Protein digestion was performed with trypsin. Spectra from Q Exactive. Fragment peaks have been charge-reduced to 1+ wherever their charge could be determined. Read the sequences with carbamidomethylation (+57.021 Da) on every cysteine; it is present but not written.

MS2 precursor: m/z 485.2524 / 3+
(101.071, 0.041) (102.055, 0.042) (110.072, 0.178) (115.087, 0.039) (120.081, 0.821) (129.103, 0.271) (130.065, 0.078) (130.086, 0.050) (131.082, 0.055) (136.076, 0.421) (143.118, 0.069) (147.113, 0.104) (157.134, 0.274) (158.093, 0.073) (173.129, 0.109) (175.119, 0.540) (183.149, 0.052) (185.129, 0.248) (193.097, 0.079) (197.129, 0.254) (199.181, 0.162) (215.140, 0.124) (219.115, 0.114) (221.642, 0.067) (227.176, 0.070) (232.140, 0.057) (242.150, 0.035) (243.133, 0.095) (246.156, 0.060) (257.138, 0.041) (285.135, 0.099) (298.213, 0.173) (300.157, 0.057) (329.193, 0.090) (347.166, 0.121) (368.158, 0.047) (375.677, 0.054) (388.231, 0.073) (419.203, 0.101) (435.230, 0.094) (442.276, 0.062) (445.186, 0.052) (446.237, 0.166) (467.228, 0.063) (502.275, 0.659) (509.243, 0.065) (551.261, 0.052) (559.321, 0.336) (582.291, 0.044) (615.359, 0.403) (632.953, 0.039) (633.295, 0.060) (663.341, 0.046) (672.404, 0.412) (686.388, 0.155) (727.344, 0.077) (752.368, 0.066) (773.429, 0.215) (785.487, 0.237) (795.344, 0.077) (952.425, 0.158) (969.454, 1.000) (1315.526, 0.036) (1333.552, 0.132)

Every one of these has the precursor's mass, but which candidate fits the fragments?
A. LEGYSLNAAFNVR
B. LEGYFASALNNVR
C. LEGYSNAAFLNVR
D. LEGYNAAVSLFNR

The answer is B. Tally of matched b and y ions: 5 for A, 7 for B, 4 for C and 3 for D.

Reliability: very strong, 99%
Assigned peaks:
ion	m/z
y1	175.119
y3	388.231
y4	502.275
y5	615.359
y7	773.429
b2	243.133
b3	300.157
y1-17	158.093
a2	215.140
internal-GYF	368.158
Imm-E	102.055
Imm-F	120.081
Imm-Y	136.076